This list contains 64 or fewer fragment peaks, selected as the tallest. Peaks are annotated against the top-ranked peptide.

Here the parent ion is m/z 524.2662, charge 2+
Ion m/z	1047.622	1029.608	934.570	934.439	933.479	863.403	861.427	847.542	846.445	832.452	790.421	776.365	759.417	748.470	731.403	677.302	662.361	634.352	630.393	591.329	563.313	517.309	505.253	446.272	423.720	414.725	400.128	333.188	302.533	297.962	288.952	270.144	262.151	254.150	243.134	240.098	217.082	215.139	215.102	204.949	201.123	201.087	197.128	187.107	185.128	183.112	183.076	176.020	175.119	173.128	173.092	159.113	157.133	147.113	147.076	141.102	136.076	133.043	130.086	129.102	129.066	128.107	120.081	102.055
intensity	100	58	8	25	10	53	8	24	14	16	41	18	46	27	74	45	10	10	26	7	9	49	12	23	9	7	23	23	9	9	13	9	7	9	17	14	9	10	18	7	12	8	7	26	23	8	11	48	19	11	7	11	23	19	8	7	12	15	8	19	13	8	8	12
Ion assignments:
imm. C(cam)	133.043
a2	157.133
y1	175.119
b2	185.128
b3-H2O	254.150
y4	505.253
y6	677.302
y7	776.365
y8	863.403
y9	934.439
Top hit: IASVGDC(cam)GLR (prob. 98%)
Elemental formula: C42H74N14O15S
Calculated monoisotopic mass: 1046.5179 Da
Precursor error: -0.0 ppm
Matched intensity: 19%
Bond coverage: 6 of 9
Stretches of unproven order: G5-D6, C7-L9
Further peaks fit a co-eluting peptide: EQC(cam)LALGTR, charge 2, m/z 524.27; its peaks: y3 333.188, y4 446.272, y5 517.309, y6 630.393, y7 790.421

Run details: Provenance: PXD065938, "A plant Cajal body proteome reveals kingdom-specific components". Sampled organism(s): Nicotiana benthamiana. Conditions of this sample: material: leaf nuclear fractions and isolated Cajal bodies; extract: fluorescence-activated sorted nuclei and particles, crosslink reversed; method: label-free, Orbitrap Exploris 480, top20 HCD; pooled peak list. Digest: trypsin. Peaks come from MaxQuant's processed lists, in which most multiply charged fragments are given as 1+.